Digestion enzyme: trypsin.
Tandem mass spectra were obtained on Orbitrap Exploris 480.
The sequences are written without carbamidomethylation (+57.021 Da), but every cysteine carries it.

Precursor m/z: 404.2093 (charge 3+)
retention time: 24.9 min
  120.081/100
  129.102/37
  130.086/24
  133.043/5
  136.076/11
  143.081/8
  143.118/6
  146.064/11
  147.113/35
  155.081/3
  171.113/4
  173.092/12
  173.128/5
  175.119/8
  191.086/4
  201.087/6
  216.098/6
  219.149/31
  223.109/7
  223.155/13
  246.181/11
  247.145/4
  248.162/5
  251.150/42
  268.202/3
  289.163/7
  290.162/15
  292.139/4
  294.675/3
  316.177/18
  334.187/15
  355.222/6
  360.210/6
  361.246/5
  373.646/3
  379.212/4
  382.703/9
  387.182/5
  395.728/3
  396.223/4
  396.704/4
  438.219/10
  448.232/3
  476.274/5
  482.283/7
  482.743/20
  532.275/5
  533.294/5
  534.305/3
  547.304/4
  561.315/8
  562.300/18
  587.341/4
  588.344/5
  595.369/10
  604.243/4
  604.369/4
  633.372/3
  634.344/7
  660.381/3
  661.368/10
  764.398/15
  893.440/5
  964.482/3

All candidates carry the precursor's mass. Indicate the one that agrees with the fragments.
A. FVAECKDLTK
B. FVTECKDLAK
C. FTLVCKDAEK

Option A, FVAECKDLTK. The matched b and y ions number 12 for A, 5 for B and 2 for C.

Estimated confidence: 99%
Fragment annotation: 120.081 immonium F; 129.102 y1-18; 130.086 y1-17; 133.043 immonium C(cam); 143.118 VA-28 internal; 147.113 y1; 171.113 VA internal; 173.092 AE-28 internal; 201.087 AE internal; 219.149 a2; 247.145 b2; 248.162 y2; 361.246 y3; 382.703 y6^2+; 438.219 y7-18^2+; 476.274 y4; 482.743 y8^2+; 532.275 y9^2+; 587.341 y5-17; 604.369 y5; 764.398 y6; 893.440 y7; 964.482 y8